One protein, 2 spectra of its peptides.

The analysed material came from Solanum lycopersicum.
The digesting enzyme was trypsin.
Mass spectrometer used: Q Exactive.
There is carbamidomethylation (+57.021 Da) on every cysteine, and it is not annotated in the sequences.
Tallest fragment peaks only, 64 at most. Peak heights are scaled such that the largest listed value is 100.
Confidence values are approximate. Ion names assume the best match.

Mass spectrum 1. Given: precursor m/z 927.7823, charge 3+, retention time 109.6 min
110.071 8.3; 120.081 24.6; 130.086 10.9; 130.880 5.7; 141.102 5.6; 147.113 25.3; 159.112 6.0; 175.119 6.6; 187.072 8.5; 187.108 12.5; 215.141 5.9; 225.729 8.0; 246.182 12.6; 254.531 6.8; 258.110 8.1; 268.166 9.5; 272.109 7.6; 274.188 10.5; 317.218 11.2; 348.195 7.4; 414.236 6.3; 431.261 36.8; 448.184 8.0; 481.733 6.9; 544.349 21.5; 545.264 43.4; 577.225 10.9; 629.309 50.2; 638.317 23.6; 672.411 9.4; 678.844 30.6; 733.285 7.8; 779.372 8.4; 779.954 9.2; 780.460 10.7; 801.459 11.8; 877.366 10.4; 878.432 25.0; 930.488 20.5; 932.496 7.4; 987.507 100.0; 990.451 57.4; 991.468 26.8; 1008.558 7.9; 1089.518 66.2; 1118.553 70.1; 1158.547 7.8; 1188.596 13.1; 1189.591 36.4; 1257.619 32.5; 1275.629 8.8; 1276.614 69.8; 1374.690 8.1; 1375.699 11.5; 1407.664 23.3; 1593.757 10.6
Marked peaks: y1 147.113; y2 246.182; y3 317.218; y3²⁺ 159.112; y4 431.261; y5 544.349; y6 672.411; y7 801.459; y8 930.488; y9 987.507; y10 1118.553; y11 1189.591; y12 1276.614; y13 1407.664; y15 1593.757; b4 448.184; b5 577.225; b8 877.366; b9 990.451; b10 1089.518; b10²⁺ 545.264; b11 1188.596; b12 1275.629; b12²⁺ 638.317; b13 1374.690; y1-NH3 130.086; y4-NH3 414.236; b12-H2O 1257.619; b12-H2O²⁺ 629.309; b13-H2O²⁺ 678.844; internal-EG 187.072; internal-VS 187.108; internal-QE 258.110; imm. F 120.081; b13 iso1 1375.699
Best candidate: DGFQEGKDLVVSVMSAMGEEQINAVK
Chance of being right: 99%

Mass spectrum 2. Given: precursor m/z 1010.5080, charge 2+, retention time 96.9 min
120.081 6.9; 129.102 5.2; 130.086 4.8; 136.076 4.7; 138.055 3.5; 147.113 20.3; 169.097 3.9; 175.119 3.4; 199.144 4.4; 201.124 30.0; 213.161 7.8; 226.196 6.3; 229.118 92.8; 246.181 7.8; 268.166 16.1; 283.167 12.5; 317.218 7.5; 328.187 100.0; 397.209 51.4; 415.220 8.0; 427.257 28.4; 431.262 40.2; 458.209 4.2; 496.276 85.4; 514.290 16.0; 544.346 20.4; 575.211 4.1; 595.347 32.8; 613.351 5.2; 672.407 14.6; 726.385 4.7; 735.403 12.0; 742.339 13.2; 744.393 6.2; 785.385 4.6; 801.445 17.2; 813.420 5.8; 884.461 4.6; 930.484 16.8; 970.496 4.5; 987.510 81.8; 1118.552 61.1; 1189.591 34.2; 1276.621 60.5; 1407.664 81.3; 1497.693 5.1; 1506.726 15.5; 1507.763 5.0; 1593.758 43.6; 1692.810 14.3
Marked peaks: y1 147.113; y2 246.181; y3 317.218; y4 431.262; y5 544.346; y6 672.407; y7 801.445; y8 930.484; y9 987.510; y10 1118.552; y11 1189.591; y12 1276.621; y13 1407.664; y14 1506.726; y15 1593.758; y16 1692.810; b2 229.118; b3 328.187; b4 427.257; b5 514.290; b6 613.351; b7 744.393; y1-H2O 129.102; y1-NH3 130.086; y9-NH3 970.496; b5-H2O 496.276; b6-H2O 595.347; b7-H2O 726.385; b8-H2O 813.420; b9-H2O 884.461; a2 201.124; internal-VV 199.144; internal-LV 213.161
Best candidate: DLVVSVMSAMGEEQINAVK
Chance of being right: 99%

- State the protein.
  Eukaryotic translation initiation factor 5A-2 (Q9AXQ5).

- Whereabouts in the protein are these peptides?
  DGFQEGKDLVVSVMSAMGEEQINAVK (129-154), DLVVSVMSAMGEEQINAVK (136-154).

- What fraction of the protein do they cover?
  16% coverage, from 26 of 160 residues.